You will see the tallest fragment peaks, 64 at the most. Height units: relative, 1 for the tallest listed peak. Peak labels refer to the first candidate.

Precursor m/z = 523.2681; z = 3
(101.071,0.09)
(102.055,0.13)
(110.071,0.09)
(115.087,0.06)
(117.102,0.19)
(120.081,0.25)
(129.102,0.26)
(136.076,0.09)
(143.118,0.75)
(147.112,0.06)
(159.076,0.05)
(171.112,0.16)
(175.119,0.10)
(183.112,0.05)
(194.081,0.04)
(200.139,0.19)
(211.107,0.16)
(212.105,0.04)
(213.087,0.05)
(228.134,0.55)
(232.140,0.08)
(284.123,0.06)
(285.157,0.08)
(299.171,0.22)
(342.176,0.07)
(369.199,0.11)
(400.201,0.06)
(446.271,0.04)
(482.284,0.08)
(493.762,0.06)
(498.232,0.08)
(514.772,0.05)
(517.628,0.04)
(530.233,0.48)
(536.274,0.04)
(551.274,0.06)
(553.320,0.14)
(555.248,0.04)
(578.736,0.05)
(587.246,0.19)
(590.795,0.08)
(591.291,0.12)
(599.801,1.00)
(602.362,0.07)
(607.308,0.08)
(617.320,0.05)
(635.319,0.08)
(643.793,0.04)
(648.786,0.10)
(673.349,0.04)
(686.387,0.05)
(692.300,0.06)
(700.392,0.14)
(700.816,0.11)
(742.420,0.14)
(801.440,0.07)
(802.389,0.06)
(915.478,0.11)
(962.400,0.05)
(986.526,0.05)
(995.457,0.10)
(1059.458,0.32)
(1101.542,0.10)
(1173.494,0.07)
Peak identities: -
Peptide call: unidentified

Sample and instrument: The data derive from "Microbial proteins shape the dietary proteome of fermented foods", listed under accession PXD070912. Metaproteomic survey of 17 fermented foods, each analysed in triplicate, to measure how much microbial protein contributes to the food proteome. This subset holds three tempeh runs. The sample: material: tempeh; extract: SDS lysate, S-Trap tryptic peptides. Peptides were generated by digestion with trypsin. MS2 spectra: HCD, acquired on Orbitrap Exploris 480.